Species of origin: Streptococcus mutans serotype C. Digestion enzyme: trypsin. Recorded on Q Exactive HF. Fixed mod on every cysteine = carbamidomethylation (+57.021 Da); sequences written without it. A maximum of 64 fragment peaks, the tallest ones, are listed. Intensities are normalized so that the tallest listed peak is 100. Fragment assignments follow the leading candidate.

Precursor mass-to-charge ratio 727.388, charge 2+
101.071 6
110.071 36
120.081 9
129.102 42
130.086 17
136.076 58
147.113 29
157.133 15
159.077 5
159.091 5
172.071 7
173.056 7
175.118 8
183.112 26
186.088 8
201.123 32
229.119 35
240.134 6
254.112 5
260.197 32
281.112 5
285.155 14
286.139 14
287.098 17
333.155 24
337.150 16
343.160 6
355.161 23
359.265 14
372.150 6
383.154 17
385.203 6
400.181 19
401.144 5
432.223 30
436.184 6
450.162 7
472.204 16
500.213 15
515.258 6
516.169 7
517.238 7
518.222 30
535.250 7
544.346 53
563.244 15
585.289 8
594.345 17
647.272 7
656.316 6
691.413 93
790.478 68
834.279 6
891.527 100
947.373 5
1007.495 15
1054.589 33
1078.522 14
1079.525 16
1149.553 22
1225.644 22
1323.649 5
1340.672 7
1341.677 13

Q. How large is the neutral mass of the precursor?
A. Using (m/z − 1.00728) × 2, the mass is 1452.761 Da.

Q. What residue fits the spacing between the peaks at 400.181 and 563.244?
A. Subtraction gives 163.063, which matches the residue mass of tyrosine (Y) (163.063).

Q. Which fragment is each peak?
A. immonium Q = 101.07, immonium F = 120.08, y1-H2O = 129.10, y1-NH3 = 130.09, immonium Y = 136.08, y1 = 147.11, int GN = 172.07, int DG = 173.06, int GQ = 186.09, a2 = 201.12, b2 = 229.12, y2 = 260.20, int GQV = 285.16, b3 = 286.14, int DGN = 287.10, int FGQ = 333.16, y3 = 359.27, b4-NH3 = 383.15, b4 = 400.18, int VFGQ = 432.22, int GNYT = 436.18, int DGNY = 450.16, a5 = 535.25, y5 = 544.35, b5 = 563.24, b6-NH3 = 647.27, y6 = 691.41, y7 = 790.48, y8 = 891.53, y9 = 1054.59, y11 = 1225.64, y12-NH3 = 1323.65, y12 = 1340.67

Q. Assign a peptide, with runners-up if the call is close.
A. LDGNYTVFGQVIK (prob. 0.99)

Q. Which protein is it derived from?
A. Peptidyl-prolyl cis-trans isomerase (SMU_1631, Q8DSX6), residues 206 to 218.

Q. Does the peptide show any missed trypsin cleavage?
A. The peptide contains none.

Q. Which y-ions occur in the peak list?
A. y1, y2, y3, y5, y6, y7, y8, y9, y11 and y12.

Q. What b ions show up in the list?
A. b2, b3, b4 and b5.